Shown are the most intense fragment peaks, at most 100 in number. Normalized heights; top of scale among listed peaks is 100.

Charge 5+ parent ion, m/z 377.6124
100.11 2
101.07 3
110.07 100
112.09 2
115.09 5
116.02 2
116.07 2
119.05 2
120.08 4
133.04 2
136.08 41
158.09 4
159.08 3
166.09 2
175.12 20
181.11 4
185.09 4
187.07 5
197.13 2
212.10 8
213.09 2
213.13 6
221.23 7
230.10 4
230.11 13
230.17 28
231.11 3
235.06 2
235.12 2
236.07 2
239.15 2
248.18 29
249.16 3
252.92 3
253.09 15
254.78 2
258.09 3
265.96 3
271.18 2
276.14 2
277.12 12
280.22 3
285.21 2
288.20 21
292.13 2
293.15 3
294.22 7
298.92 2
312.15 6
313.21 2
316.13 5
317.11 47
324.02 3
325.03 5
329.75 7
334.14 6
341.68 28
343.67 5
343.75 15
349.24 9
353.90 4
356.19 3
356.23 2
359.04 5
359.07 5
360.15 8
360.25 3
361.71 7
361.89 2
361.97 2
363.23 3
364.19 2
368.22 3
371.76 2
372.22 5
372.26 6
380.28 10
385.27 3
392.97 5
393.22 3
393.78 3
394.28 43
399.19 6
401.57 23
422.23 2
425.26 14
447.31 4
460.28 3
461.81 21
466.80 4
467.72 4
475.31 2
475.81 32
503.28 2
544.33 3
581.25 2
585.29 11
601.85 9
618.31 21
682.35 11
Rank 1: [TMT6plex]-K[TMT6plex]VTYHDPC[Carbamidomethyl]HLR, 99%
PTMs: a TMT 6/10/11-plex tag on the N-terminus, a TMT 6/10/11-plex tag on K1 and carbamidomethylation on C8 | Theoretical neutral mass: 1883.0242 Da | Explained intensity: 57% | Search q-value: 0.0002 | Protein: Glycolate oxidase iron-sulfur subunit (DQK91_10495, A0A6P1ZFR7) | Measured neutral mass: 1883.026 Da | Stretches of unproven order: none
Fragment assignments: 110.07 is imm(H) | 112.09 is imm(R-NH3) | 133.04 is imm(C(cam)) | 136.08 is imm(Y) | 158.09 is y1-NH3 | 175.12 is y1 | 185.09 is int(DP-CO) | 213.09 is int(DP) | 213.13 is y3 2+ | 230.10 is int(PC[Carbamidomethyl]-CO) | 230.17 is whole tag | 253.09 is int(HD) | 258.09 is int(PC[Carbamidomethyl]) | 271.18 is y2-NH3 | 288.20 is y2 | 293.15 is y4 2+ | 294.22 is b1 2+ | 312.15 is y7 3+ | 341.68 is y5 2+ | 343.75 is b2 2+ | 363.23 is b5 3+ | 385.27 is b3-H2O 2+ | 394.28 is b3 2+ | 399.19 is y6 2+ | 401.57 is b6 3+ | 425.26 is y3 | 466.80 is b4-H2O 2+ | 467.72 is y7 2+ | 475.81 is b4 2+ | 544.33 is b5 2+ | 585.29 is y4 | 601.85 is b6 2+ | 682.35 is y5

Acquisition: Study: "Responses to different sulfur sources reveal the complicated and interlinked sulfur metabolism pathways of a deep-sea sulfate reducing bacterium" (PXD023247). Biological source: Oceanidesulfovibrio marinus. Recorded for this sample: run type: fraction series; strain: CS1; material: cells. Proteins were cut into peptides with trypsin. Tandem mass spectra were obtained on Q Exactive Plus by means of HCD fragmentation.